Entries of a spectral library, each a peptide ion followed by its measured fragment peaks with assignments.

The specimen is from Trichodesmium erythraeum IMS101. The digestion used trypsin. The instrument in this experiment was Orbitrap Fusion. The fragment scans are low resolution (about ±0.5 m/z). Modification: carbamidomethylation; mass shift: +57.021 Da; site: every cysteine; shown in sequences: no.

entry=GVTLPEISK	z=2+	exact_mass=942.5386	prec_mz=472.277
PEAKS
mz 128.8 intensity 11
mz 129.2 intensity 38 <a2>
mz 130.3 intensity 6
mz 136.1 intensity 2
mz 147.2 intensity 4 <y1>
mz 157.1 intensity 14 <b2>
mz 158.1 intensity 3
mz 169.2 intensity 2
mz 171.1 intensity 2
mz 175.1 intensity 5
mz 185.2 intensity 3
mz 187.1 intensity 21
mz 199.1 intensity 7
mz 201.1 intensity 2
mz 213.2 intensity 3
mz 214.2 intensity 2
mz 215.1 intensity 4
mz 216.2 intensity 3
mz 217.1 intensity 5 <y2-NH3>
mz 227.1 intensity 33
mz 228.1 intensity 5
mz 234.1 intensity 13 <y2>
mz 235.2 intensity 2
mz 240.1 intensity 14 <b3-H2O>
mz 241.1 intensity 3
mz 245.1 intensity 4
mz 258.1 intensity 11 <b3>
mz 262.1 intensity 2
mz 287.1 intensity 6
mz 287.7 intensity 2
mz 312.2 intensity 4
mz 325.2 intensity 14
mz 326.2 intensity 4
mz 338.2 intensity 2
mz 340.2 intensity 24
mz 341.2 intensity 5
mz 347.3 intensity 21 <y3>
mz 348.2 intensity 6
mz 353.2 intensity 4 <b4-H2O>
mz 382.2 intensity 2
mz 399.1 intensity 3
mz 409.2 intensity 4
mz 425.2 intensity 3
mz 427.2 intensity 10
mz 428.2 intensity 4
mz 441.2 intensity 5
mz 445.2 intensity 3
mz 453.3 intensity 2
mz 476.3 intensity 5 <y4>
mz 485.2 intensity 3
mz 522.1 intensity 2
mz 537.3 intensity 3
mz 555.3 intensity 7 <y5-H2O>
mz 556.3 intensity 2
mz 573.3 intensity 100 <y5>
mz 574.3 intensity 34 <y5 isotope>
mz 586.2 intensity 6
mz 665.3 intensity 3
mz 683.3 intensity 18
mz 684.3 intensity 2
mz 686.4 intensity 11 <y6>
mz 687.4 intensity 6 <y6 isotope>
mz 787.4 intensity 18 <y7>
mz 788.4 intensity 12 <y7 isotope>
Match confidence: 99%

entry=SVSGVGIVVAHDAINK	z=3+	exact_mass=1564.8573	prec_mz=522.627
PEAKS
mz 129.3 intensity 8
mz 130.4 intensity 3
mz 143.2 intensity 6
mz 147.2 intensity 4 <y1>
mz 159.2 intensity 100 <a2>
mz 160.2 intensity 7
mz 171.3 intensity 6
mz 187.2 intensity 18 <b2>
mz 199.2 intensity 4
mz 226.2 intensity 6
mz 244.2 intensity 8
mz 261.2 intensity 10 <y2>
mz 270.3 intensity 9
mz 283.2 intensity 5
mz 301.3 intensity 15
mz 312.3 intensity 5
mz 313.2 intensity 5
mz 324.2 intensity 6
mz 341.3 intensity 3
mz 369.3 intensity 4
mz 386.3 intensity 11
mz 395.2 intensity 6
mz 396.2 intensity 5
mz 414.3 intensity 9
mz 423.2 intensity 4
mz 434.3 intensity 4 <y8^2>
mz 437.3 intensity 4
mz 445.3 intensity 8 <y4>
mz 483.8 intensity 5 <y9^2>
mz 484.3 intensity 3
mz 494.3 intensity 6
mz 495.3 intensity 4
mz 508.3 intensity 7
mz 513.3 intensity 4
mz 551.3 intensity 3
mz 560.3 intensity 11 <y5>
mz 568.8 intensity 8 <y11^2>
mz 569.3 intensity 8
mz 593.3 intensity 7
mz 594.3 intensity 3
mz 607.3 intensity 9
mz 690.4 intensity 5 <y14^2>
mz 690.9 intensity 4
mz 697.4 intensity 18 <y6>
mz 698.4 intensity 6 <y6 isotope>
mz 706.4 intensity 7
mz 707.4 intensity 3
mz 763.4 intensity 5
mz 768.4 intensity 28 <y7>
mz 769.4 intensity 11 <y7 isotope>
mz 820.4 intensity 5
mz 821.5 intensity 4
mz 850.5 intensity 3 <y8-NH3>
mz 867.5 intensity 31 <y8>
mz 868.5 intensity 14 <y8 isotope>
mz 876.5 intensity 4
mz 949.5 intensity 3 <y9-NH3>
mz 966.6 intensity 29 <y9>
mz 967.5 intensity 17 <y9 isotope>
mz 1006.6 intensity 5 <b11>
mz 1079.5 intensity 4 <y10>
mz 1119.6 intensity 5 <y11-NH3>
mz 1136.6 intensity 11 <y11>
mz 1137.6 intensity 8 <y11 isotope>
Match confidence: 99%

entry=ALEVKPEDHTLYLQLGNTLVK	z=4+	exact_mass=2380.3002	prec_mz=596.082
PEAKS
mz 129.2 intensity 14 <y1-H2O>
mz 136.1 intensity 19 <immonium Y>
mz 147.1 intensity 15 <y1>
mz 157.1 intensity 29 <a2>
mz 169.2 intensity 12
mz 185.2 intensity 31 <b2>
mz 187.2 intensity 24
mz 215.1 intensity 17
mz 246.2 intensity 17 <y2>
mz 273.1 intensity 15
mz 314.2 intensity 35 <b3>
mz 359.2 intensity 18 <y3>
mz 368.2 intensity 16
mz 385.2 intensity 12 <a4>
mz 386.2 intensity 13
mz 413.2 intensity 14 <b4>
mz 460.2 intensity 12
mz 510.3 intensity 20 <b9^2>
mz 510.8 intensity 16
mz 538.2 intensity 13
mz 538.8 intensity 22
mz 539.3 intensity 15 <y14^3>
mz 541.8 intensity 31
mz 542.3 intensity 20
mz 551.8 intensity 53 <b10-H2O^2>
mz 552.3 intensity 44
mz 552.8 intensity 14
mz 560.8 intensity 76 <b10^2>
mz 561.3 intensity 48
mz 561.7 intensity 17
mz 574.4 intensity 15 <y5>
mz 581.3 intensity 15
mz 598.3 intensity 12
mz 603.3 intensity 16
mz 608.3 intensity 45
mz 608.8 intensity 33
mz 609.3 intensity 13
mz 614.3 intensity 12 <y6-NH3 or y16^3>
mz 617.3 intensity 48 <b11^2>
mz 617.8 intensity 37
mz 618.3 intensity 21
mz 631.4 intensity 100 <y6>
mz 632.3 intensity 39 <y6 isotope>
mz 675.3 intensity 31 <b18^3>
mz 676.3 intensity 26
mz 684.8 intensity 16
mz 685.3 intensity 21
mz 698.8 intensity 55 <b12^2>
mz 699.3 intensity 53
mz 699.8 intensity 16
mz 723.4 intensity 20
mz 723.9 intensity 16
mz 740.3 intensity 12
mz 744.4 intensity 64 <y7>
mz 745.4 intensity 42
mz 755.4 intensity 14 <b13^2>
mz 755.8 intensity 12
mz 845.4 intensity 36
mz 846.4 intensity 32
mz 855.5 intensity 23 <y8-NH3>
mz 856.4 intensity 28
mz 976.5 intensity 23
mz 977.4 intensity 22
mz 978.4 intensity 12
Match confidence: 99%

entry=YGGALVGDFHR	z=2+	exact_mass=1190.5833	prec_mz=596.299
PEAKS
mz 136.1 intensity 29
mz 143.1 intensity 16
mz 157.1 intensity 10 <y1-H2O>
mz 171.1 intensity 7
mz 175.1 intensity 27 <y1>
mz 185.2 intensity 7
mz 186.1 intensity 8
mz 187.1 intensity 6
mz 193.1 intensity 5 <a2>
mz 221.1 intensity 14 <b2>
mz 242.1 intensity 8
mz 244.1 intensity 7
mz 271.1 intensity 15
mz 272.1 intensity 6
mz 278.1 intensity 47 <b3>
mz 279.1 intensity 8
mz 285.2 intensity 6
mz 289.1 intensity 7
mz 295.2 intensity 6 <y2-NH3>
mz 299.2 intensity 13
mz 304.1 intensity 9
mz 312.1 intensity 8 <y2>
mz 321.2 intensity 18 <a4>
mz 322.2 intensity 6
mz 349.2 intensity 27 <b4>
mz 350.1 intensity 6 <b4 isotope>
mz 357.1 intensity 5
mz 366.2 intensity 7
mz 389.2 intensity 5
mz 390.1 intensity 5
mz 398.2 intensity 5
mz 403.3 intensity 10
mz 417.2 intensity 16
mz 418.2 intensity 5
mz 428.0 intensity 7
mz 434.2 intensity 25 <a5>
mz 435.3 intensity 5
mz 442.2 intensity 5 <y3-NH3>
mz 459.2 intensity 48 <y3>
mz 460.2 intensity 11 <y3 isotope>
mz 462.2 intensity 9 <b5>
mz 515.3 intensity 21 <y10^2>
mz 516.3 intensity 16
mz 556.1 intensity 5
mz 574.3 intensity 10 <y4>
mz 591.2 intensity 8
mz 614.2 intensity 5 <y5-NH3>
mz 631.3 intensity 100 <y5>
mz 631.8 intensity 5
mz 632.3 intensity 31
mz 633.2 intensity 5
mz 696.3 intensity 5
mz 713.3 intensity 10 <y6-NH3>
mz 730.3 intensity 93 <y6>
mz 731.3 intensity 32 <y6 isotope>
mz 825.4 intensity 5 <y7-H2O>
mz 843.4 intensity 35 <y7>
mz 844.4 intensity 15 <y7 isotope>
mz 881.3 intensity 5
mz 914.5 intensity 6 <y8>
mz 971.5 intensity 10 <y9>
mz 972.5 intensity 6 <y9 isotope>
mz 1028.5 intensity 27 <y10>
mz 1029.5 intensity 12 <y10 isotope>
Match confidence: 99%

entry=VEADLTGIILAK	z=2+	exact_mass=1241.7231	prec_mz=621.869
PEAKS
mz 129.2 intensity 27
mz 130.2 intensity 18
mz 136.0 intensity 16
mz 143.1 intensity 27
mz 147.1 intensity 15 <y1>
mz 169.1 intensity 16
mz 173.1 intensity 14
mz 175.1 intensity 28
mz 183.2 intensity 14
mz 201.2 intensity 100 <a2>
mz 215.1 intensity 27
mz 223.0 intensity 29
mz 226.1 intensity 16
mz 229.1 intensity 72 <b2>
mz 233.1 intensity 47
mz 243.2 intensity 37
mz 261.1 intensity 15
mz 284.2 intensity 14
mz 298.2 intensity 14
mz 316.1 intensity 16
mz 326.2 intensity 16
mz 327.1 intensity 17
mz 331.2 intensity 27 <y3>
mz 344.1 intensity 17
mz 369.2 intensity 19
mz 385.2 intensity 22
mz 397.2 intensity 14 <b4-H2O>
mz 415.1 intensity 34 <b4>
mz 444.3 intensity 28 <y4>
mz 457.2 intensity 14
mz 458.2 intensity 15
mz 488.3 intensity 14
mz 498.2 intensity 18
mz 500.3 intensity 16 <a5>
mz 514.2 intensity 19
mz 515.3 intensity 14
mz 516.3 intensity 14
mz 553.3 intensity 21
mz 571.3 intensity 26
mz 591.3 intensity 28
mz 592.3 intensity 16
mz 595.3 intensity 14
mz 601.3 intensity 17 <a6>
mz 614.4 intensity 46 <y6>
mz 657.4 intensity 20
mz 684.3 intensity 20
mz 704.4 intensity 31
mz 713.5 intensity 16
mz 715.5 intensity 39 <y7>
mz 716.4 intensity 28
mz 787.4 intensity 27
mz 828.5 intensity 16 <y8>
mz 833.4 intensity 35
mz 834.5 intensity 21
mz 899.5 intensity 20
mz 900.5 intensity 30
mz 901.5 intensity 17
mz 943.5 intensity 17 <y9>
mz 980.4 intensity 35
mz 981.5 intensity 29
mz 998.6 intensity 24
mz 1001.6 intensity 19
mz 1014.6 intensity 34 <y10>
mz 1015.6 intensity 23 <y10 isotope>
Match confidence: 99%